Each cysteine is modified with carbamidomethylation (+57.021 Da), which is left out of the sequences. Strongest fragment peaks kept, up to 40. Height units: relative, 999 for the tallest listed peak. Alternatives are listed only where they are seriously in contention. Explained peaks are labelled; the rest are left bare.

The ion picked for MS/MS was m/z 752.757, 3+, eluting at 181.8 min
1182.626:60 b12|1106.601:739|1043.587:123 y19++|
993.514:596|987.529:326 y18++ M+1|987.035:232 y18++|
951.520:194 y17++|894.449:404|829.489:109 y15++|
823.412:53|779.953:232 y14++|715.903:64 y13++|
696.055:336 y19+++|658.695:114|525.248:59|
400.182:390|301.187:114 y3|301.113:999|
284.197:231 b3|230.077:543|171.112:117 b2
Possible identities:
1) GILADEVKAGDIVIIRYEGPK, 90%
Elemental formula: C102H170N26O31
Theoretical neutral mass: 2255.2525 Da
Bond coverage: 8 of 20
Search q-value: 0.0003
Organism: Pseudomonas putida
Neutral mass: 2255.249 Da
Order not fixed by the main ion series: G1-I2, D5-E6, A9-I12, V13-E18, G19-K21

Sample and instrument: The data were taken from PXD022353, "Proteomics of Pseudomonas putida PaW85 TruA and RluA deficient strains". Sample organism: Pseudomonas putida KT2440. Experimental condition: strain: PaW85 (KT2440 isogenic); material: whole cells; genotype: truA deletion; medium: M9 glucose + casamino acids; time: mid-log phase. Protease: trypsin. Source instrument: LTQ Orbitrap XL.